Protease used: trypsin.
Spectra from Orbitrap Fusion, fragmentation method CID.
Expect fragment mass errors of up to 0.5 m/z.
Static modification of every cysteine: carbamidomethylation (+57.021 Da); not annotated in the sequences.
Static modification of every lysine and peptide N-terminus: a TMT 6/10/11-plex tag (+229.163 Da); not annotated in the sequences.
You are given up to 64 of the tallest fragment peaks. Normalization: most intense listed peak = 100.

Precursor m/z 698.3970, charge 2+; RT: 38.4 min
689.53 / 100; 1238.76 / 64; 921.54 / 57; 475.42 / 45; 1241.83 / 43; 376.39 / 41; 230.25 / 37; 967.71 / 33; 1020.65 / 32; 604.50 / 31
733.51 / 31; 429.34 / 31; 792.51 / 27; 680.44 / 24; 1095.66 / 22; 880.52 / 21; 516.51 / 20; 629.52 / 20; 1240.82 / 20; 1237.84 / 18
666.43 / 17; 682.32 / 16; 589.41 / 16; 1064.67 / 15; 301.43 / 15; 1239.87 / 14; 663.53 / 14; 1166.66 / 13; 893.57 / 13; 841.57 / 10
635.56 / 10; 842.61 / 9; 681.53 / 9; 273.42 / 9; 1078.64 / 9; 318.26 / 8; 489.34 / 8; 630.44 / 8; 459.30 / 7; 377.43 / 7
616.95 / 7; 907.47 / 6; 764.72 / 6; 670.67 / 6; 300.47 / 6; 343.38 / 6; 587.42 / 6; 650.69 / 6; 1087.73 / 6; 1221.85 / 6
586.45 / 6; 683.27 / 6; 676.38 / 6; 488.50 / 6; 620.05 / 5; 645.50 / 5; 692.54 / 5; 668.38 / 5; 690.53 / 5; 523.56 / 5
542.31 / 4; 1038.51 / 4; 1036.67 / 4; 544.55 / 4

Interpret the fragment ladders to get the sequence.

Precursor at m/z 698.3970 and 2+, hence neutral mass 1394.779 Da.

y fragments, read from the C-terminus, starting with one water and one proton (19.018):
y1 376.39: +357.37 = K(+229.16)
y2 475.42: +99.03 = V
y3 604.50: +129.08 = E
y4 733.51: +129.01 = E
y5 880.52: +147.01 = F
y6 967.71: +87.19 = S
y7 1095.66: +127.95 = Q
What is left from the last y ion to MH+: 300.13 = A with the terminal +229.16

Reading from the N-terminal end, the b series starts at a proton (1.007):
b1 301.43: +300.42 = A with the terminal +229.16
b2 429.34: +127.91 = Q
b3 516.51: +87.17 = S
b4 663.53: +147.02 = F
b5 792.51: +128.98 = E
b6 921.54: +129.03 = E
b7 1020.65: +99.11 = V
The whole peptide (MH+ - H2O) lies 357.13 above the last b ion, matching K(+229.16)

Result: AQSFEEVK, 1394.781 Da (calculated).

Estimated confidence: 0.99
Matched peaks: 376.39 y(1), 475.42 y(2), 604.50 y(3), 733.51 y(4), 880.52 y(5), 967.71 y(6), 1095.66 y(7), 301.43 b(1), 429.34 b(2), 516.51 b(3), 663.53 b(4), 792.51 b(5), 921.54 b(6), 1020.65 b(7), 586.45 y(3)-H2O, 587.42 y(3)-NH3, 1078.64 y(7)-NH3, 645.50 b(4)-H2O, 273.42 a(1), 488.50 a(3), 893.57 a(6), 689.53 prec-H2O²⁺, 377.43 y(1) 13C